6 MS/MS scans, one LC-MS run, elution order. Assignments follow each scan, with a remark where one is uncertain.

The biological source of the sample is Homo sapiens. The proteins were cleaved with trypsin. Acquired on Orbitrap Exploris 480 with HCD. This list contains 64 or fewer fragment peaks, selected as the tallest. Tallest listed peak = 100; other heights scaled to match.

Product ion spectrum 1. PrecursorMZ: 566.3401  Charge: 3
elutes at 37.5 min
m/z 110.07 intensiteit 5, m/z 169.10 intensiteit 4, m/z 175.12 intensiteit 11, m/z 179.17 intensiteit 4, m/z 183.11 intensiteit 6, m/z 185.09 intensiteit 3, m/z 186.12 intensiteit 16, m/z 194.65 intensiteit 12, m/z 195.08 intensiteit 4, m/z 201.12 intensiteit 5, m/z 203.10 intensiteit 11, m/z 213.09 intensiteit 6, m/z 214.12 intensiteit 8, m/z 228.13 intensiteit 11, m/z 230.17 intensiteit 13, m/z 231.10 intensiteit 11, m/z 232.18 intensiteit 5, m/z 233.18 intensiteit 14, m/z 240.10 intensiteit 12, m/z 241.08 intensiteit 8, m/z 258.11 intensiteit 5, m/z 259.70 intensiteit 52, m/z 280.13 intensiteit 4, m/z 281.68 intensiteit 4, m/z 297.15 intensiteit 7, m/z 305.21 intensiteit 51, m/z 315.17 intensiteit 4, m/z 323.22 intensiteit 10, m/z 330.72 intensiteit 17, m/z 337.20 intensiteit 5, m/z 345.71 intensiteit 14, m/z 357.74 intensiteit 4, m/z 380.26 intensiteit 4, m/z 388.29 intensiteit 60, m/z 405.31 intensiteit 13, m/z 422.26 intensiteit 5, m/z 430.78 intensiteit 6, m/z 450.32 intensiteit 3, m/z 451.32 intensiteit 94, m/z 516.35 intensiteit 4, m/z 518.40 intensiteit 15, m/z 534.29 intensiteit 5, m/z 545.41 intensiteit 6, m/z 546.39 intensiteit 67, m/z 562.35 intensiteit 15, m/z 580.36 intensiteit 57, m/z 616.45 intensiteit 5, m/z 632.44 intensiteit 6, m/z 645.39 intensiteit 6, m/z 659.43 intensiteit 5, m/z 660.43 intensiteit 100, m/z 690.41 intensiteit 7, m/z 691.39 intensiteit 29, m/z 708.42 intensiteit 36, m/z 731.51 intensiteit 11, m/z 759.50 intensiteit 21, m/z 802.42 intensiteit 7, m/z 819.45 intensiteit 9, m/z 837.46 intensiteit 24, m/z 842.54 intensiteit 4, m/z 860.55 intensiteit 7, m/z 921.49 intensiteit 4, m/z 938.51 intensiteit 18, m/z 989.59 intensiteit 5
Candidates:
  K(+304.21)LNVTEQEK(+304.21) [highly likely]
  (+304.21)-KLNVTEQEK(+304.21) [less likely]
The fragments leave the site open.
Error: -1.9 ppm
Assigned peaks (first sequence):
b3: 660.43
y1: 451.32
b2: 546.39
y2: 580.36
whole tag: 305.21
y3: 708.42
y3-NH3: 691.39
y4: 837.46
b4: 759.50
y5: 938.51
b3++: 330.72
int(NV-CO): 186.12
a2: 518.40
y2-H2O: 562.35
y3-H2O++: 345.71
a1: 405.31
int(EQ-H2O): 240.10
int(TE-CO): 203.10
int(LN): 228.13
a4: 731.51
int(TE): 231.10
y4-H2O: 819.45
int(NV): 214.12
y3-H2O: 690.41
int(NVT-H2O): 297.15
b5: 860.55
a3: 632.44
int(TE-H2O): 213.09
int(VT-H2O): 183.11
b5++: 430.78
int(VT): 201.12
b5-NH3++: 422.26
int(EQ): 258.11
b6: 989.59
y2-H2O++: 281.68
int(NVT): 315.17
y5-NH3: 921.49
b4++: 380.26
b5-H2O: 842.54

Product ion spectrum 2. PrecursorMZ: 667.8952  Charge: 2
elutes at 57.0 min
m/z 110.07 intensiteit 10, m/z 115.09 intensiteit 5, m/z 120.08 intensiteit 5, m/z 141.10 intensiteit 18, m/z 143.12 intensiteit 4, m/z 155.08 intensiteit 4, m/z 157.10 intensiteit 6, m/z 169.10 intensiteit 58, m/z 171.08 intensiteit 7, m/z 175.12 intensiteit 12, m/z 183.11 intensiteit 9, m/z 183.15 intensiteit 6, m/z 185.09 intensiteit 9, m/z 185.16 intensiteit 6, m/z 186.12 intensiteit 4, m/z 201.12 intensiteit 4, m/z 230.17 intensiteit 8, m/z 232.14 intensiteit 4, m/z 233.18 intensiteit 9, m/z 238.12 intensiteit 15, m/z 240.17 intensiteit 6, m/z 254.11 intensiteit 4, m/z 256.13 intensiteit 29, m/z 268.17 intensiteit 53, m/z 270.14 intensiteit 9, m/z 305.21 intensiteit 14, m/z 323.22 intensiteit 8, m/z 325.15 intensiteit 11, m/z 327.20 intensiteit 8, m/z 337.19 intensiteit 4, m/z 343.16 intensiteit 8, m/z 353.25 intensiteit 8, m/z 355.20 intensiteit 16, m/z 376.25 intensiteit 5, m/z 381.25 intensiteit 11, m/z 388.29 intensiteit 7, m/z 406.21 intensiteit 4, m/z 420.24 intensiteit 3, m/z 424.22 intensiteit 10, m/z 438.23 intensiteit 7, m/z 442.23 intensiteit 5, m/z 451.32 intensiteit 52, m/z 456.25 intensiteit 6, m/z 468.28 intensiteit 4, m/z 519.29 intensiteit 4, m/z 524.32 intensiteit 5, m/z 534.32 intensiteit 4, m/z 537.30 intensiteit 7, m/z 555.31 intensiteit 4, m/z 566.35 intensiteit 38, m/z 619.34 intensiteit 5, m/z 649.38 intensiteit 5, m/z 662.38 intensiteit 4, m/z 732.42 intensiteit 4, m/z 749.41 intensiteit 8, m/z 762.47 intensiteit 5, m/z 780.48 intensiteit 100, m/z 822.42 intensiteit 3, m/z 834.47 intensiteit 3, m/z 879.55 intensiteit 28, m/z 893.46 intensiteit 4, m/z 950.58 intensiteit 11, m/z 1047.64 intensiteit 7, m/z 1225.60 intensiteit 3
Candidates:
  LSSPAVITDK(+304.21) [almost certain]
Error: -1.4 ppm
Assigned peaks:
y4: 780.48
int(PAV): 268.17
y1: 451.32
y2: 566.35
int(SPA): 256.13
y5: 879.55
int(SPAV): 355.20
int(SPA-H2O): 238.12
whole tag: 305.21
int(PAVI): 381.25
y6: 950.58
b3-H2O: 270.14
b2-H2O: 183.11
int(SSPA): 343.16
b5-H2O: 438.23
b6-H2O: 537.30
y7: 1047.64
b5: 456.25
y4-H2O: 762.47
y3-H2O: 649.38
y7++: 524.32
b6: 555.31
b2: 201.12

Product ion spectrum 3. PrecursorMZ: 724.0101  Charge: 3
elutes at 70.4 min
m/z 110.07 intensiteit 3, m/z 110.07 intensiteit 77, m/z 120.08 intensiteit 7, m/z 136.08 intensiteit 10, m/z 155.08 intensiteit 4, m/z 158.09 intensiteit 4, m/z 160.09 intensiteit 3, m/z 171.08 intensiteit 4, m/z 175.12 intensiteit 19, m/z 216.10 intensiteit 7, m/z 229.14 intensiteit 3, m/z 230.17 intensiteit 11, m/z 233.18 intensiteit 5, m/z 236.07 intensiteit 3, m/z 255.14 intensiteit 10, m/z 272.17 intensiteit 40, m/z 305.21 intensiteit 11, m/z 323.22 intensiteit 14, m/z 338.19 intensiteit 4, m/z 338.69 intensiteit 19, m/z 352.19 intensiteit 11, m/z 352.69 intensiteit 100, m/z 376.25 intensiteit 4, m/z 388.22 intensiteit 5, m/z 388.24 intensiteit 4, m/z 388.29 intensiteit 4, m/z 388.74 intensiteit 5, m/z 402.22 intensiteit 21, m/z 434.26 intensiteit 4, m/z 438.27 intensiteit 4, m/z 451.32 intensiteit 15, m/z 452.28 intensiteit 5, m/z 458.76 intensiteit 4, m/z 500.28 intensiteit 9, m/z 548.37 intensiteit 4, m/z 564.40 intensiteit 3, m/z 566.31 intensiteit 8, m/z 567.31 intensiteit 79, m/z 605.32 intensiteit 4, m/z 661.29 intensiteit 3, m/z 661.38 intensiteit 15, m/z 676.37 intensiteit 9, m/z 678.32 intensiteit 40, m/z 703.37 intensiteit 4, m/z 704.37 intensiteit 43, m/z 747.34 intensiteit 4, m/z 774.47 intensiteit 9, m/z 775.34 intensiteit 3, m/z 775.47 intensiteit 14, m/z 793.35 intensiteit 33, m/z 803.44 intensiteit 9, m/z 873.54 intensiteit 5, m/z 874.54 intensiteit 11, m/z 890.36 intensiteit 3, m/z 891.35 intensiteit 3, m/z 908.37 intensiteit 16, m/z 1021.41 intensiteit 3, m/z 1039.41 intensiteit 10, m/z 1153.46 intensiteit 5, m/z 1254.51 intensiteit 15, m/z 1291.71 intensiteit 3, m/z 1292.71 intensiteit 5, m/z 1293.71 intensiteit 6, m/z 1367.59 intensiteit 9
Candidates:
  (+304.21)-FDHVITNMN(+0.98)N(+0.98)NYEPR [almost certain]
Error: -1.7 ppm
Assigned peaks:
b3++: 352.69
b2: 567.31
Imm-H: 110.07
b3: 704.37
y2: 272.17
y5: 678.32
y6: 793.35
b4++: 402.22
y1: 175.12
y7: 908.37
y10: 1254.51
whole tag: 305.21
Imm-Y: 136.08
y2-NH3: 255.14
y8: 1039.41
y11: 1367.59
a3: 676.37
b4: 803.44
b6-H2O++: 500.28
b7++: 566.31
Imm-F: 120.08
int(TN): 216.10
b1: 452.28
y9: 1153.46
b5++: 458.76
y1-NH3: 158.09
y6-H2O: 775.34
y5-NH3: 661.29
y7-H2O: 890.36
y8-H2O: 1021.41
y7-NH3: 891.35

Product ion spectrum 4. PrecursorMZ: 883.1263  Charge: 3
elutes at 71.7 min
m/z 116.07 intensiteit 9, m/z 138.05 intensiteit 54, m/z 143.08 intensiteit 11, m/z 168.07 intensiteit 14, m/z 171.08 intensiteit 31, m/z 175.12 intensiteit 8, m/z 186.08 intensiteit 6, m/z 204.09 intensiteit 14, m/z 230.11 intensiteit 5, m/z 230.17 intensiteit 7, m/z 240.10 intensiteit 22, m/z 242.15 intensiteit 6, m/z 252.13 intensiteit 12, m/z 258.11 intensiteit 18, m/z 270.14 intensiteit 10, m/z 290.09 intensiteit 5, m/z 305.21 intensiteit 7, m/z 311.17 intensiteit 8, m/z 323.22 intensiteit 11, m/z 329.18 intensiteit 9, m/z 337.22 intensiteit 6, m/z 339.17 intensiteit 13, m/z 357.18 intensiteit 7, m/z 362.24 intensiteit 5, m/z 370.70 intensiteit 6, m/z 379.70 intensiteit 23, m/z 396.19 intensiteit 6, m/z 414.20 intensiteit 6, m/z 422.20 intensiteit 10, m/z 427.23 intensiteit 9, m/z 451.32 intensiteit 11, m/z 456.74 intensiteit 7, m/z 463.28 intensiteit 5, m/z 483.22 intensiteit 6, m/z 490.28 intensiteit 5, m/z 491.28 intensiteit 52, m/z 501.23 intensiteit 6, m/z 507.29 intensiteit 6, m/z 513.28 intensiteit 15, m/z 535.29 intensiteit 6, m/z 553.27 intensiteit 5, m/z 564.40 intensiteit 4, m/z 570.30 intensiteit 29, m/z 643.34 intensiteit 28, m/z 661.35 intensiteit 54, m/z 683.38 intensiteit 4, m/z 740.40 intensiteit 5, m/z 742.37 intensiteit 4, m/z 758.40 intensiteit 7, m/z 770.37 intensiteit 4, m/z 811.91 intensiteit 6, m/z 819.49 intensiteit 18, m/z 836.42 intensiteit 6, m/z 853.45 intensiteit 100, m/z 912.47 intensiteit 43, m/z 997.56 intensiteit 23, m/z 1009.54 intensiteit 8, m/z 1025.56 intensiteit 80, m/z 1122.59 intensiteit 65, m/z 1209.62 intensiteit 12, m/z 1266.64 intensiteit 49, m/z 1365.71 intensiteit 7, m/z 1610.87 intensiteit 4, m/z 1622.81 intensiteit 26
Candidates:
  (+304.21)-GEP(+15.99)GPPGLP(+15.99)GSVGSP(+15.99)GVP(+15.99)GIGPP(+15.99)GAR [more likely than not]
Assigned peaks:
y9: 853.45
b8: 1025.56
y12: 1122.59
b4: 661.35
b2: 491.28
y14: 1266.64
b7: 912.47
int(P(+15.99)G): 171.08
y6: 570.30
b4-H2O: 643.34
y18: 1622.81
a8: 997.56
int(P(+15.99)GS-H2O): 240.10
int(P(+15.99)GS): 258.11
y5: 513.28
int(PP(+15.99)GA): 339.17
y13: 1209.62
int(GPP): 252.13
int(P(+15.99)G-CO): 143.08
int(P(+15.99)GPPG): 422.20
int(P(+15.99)GV): 270.14
y9++: 427.23
y1: 175.12
y11: 1009.54
b5: 758.40
int(P(+15.99)GSV): 357.18
y15: 1365.71
whole tag: 305.21
y9-NH3: 836.42
y18++: 811.91
int(P(+15.99)GPPGL): 535.29
int(P(+15.99)GSVGS): 501.23
int(P(+15.99)GSVG): 414.20
b1: 362.24
a2: 463.28
y8: 740.40
y6-NH3: 553.27
y7: 683.38

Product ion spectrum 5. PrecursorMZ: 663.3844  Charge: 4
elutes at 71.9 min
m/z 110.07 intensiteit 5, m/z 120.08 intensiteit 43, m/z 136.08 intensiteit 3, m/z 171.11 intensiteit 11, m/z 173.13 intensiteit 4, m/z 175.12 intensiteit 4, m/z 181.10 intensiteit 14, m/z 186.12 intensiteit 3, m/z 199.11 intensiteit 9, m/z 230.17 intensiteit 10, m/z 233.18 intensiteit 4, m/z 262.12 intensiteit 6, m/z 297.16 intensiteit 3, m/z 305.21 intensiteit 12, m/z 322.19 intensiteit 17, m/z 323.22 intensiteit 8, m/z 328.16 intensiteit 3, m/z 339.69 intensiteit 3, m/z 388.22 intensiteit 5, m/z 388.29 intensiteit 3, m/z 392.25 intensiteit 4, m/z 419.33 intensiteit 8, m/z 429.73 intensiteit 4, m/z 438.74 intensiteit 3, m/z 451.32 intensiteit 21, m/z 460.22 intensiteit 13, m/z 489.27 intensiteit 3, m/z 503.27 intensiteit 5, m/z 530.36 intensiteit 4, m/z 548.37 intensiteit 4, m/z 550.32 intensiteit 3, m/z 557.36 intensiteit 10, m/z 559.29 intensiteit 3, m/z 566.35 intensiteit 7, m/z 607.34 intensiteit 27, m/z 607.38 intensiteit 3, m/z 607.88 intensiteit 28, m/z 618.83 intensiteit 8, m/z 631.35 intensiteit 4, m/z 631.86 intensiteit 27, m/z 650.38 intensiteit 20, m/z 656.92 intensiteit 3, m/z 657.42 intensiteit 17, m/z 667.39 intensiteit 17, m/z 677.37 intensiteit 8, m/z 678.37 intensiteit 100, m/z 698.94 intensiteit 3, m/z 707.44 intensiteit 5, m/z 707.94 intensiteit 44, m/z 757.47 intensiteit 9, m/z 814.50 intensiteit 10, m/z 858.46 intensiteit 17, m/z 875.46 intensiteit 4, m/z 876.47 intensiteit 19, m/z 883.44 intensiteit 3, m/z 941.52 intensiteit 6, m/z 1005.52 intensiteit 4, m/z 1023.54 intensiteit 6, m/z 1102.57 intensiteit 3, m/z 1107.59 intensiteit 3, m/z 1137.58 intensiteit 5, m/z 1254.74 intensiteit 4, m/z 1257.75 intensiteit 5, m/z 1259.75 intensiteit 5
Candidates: unknown

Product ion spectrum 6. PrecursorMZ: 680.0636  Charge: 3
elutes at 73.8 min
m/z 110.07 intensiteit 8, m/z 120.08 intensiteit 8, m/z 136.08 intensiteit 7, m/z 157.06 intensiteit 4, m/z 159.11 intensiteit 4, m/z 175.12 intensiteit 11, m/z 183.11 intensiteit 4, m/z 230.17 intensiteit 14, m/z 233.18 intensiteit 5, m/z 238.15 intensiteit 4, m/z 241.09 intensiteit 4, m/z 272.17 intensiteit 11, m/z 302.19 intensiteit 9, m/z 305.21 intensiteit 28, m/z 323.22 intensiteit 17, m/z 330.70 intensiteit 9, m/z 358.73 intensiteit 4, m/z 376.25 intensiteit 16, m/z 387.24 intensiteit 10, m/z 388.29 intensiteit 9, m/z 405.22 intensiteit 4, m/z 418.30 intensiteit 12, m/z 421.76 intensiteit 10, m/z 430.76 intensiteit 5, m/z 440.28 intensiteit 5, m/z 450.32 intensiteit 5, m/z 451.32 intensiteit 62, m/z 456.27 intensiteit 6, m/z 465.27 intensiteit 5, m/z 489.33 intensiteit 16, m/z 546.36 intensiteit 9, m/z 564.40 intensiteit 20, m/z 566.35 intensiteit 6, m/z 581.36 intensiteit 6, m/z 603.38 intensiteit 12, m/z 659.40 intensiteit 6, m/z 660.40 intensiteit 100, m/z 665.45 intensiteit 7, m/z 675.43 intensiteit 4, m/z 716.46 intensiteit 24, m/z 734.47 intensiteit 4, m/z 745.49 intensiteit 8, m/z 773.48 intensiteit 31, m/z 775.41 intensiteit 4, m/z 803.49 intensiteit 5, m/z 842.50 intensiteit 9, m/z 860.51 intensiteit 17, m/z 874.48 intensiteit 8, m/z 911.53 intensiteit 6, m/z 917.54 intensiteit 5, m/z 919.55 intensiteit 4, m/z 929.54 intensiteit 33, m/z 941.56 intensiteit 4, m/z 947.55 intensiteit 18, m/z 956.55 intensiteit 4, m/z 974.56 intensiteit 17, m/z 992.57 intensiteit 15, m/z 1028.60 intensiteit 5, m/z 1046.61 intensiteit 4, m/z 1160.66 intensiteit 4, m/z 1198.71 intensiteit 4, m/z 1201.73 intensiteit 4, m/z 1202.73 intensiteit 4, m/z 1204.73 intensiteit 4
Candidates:
  (+304.21)-AIGGGLSSVGGGSS(-18.01)TIK(+304.21) [more likely than not]
  (+304.21)-AIGGGLSSVGGGS(-18.01)STIK(+304.21) [less likely]
The fragments leave the site open.
Assigned peaks (first sequence):
b5: 660.40
y1: 451.32
b8-H2O: 929.54
b6: 773.48
whole tag: 305.21
y4-H2O: 716.46
y2: 564.40
b8: 947.55
y8-H2O: 974.56
b7: 860.51
b2: 489.33
b1: 376.25
y8: 992.57
b4: 603.38
b7-H2O: 842.50
b3: 546.36
a6: 745.49
y3: 665.45
y5-H2O: 803.49
y6-H2O++: 430.76
y7-H2O: 917.54
b9-H2O: 1028.60
y4-H2O++: 358.73
int(SS(-18.01)): 157.06
y4: 734.47
b9: 1046.61
b11: 1160.66
a8: 919.55